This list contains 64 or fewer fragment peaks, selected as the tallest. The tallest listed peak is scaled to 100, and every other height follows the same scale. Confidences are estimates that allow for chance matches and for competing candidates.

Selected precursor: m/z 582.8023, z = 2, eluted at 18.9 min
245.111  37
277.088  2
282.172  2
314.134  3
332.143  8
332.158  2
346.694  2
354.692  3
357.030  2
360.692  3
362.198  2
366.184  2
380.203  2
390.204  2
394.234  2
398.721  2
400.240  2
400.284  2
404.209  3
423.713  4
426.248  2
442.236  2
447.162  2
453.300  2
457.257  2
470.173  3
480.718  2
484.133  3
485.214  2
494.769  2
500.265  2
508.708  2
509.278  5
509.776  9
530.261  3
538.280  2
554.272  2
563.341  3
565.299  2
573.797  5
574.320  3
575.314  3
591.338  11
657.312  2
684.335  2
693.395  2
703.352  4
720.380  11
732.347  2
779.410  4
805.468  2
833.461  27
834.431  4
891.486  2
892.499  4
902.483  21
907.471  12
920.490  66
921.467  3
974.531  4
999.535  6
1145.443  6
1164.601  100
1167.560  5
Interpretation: LSRPHELSPE
Reliability: 99%
Not ruled out: none in contention
PTMs: none
Elemental formula: C50H81N15O17
Monoisotopic mass: 1163.5935 Da
Error: -3.0 ppm
Bond coverage: 5 of 9
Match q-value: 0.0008
Source protein: Oligoendopeptidase F (CCNA_03422, A0A0H3CEW3)
Protein positions: 151-160
Taxon: Caulobacter vibrioides
Specificity: one end was not made by the enzyme
What each peak is:
precursor 1164.601
b8 920.490
y2 245.111
b7 833.461
b8-18 902.483
b5 591.338
b6 720.380
y3 332.143
b9-18 999.535
precursor-18(2+) 573.797
b9(2+) 509.278
b6-17 703.352
a8 892.499
b6(2+) 360.692
a5 563.341
y3-18 314.134
b5-17 574.320
a7 805.468
b9-18(2+) 500.265

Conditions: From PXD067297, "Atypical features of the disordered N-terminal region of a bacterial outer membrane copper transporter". organism=Caulobacter vibrioides NA1000. Conditions of this sample: strain: NA1000; medium: PYE. Protein digestion was performed with trypsin. The experiment used timsTOF Pro as its mass spectrometer.